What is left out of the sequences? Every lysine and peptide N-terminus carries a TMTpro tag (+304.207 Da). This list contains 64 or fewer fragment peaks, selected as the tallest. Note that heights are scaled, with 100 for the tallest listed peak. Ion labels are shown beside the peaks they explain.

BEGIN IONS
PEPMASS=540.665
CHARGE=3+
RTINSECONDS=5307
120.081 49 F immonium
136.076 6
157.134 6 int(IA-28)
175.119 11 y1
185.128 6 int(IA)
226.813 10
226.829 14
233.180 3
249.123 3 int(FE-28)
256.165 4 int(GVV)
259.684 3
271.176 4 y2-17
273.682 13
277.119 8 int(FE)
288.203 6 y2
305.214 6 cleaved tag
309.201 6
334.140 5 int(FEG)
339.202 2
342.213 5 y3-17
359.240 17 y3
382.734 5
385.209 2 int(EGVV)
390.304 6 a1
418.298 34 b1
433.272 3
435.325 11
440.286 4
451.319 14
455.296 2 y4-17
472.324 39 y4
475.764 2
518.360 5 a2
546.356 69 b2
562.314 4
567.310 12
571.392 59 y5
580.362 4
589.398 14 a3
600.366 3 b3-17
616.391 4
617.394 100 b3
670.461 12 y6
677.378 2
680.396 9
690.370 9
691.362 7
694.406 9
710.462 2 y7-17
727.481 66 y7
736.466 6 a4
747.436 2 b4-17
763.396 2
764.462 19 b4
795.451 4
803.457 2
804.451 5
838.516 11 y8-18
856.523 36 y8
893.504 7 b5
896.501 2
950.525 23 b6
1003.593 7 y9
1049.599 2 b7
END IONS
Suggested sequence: LQAFEGVVIAIR 99%
PTMs: only the fixed ones; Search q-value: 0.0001; Measured neutral mass: 1618.973 Da; Order taken from the database: none

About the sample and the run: The protease used was trypsin. These spectra were measured on Orbitrap Fusion Lumos.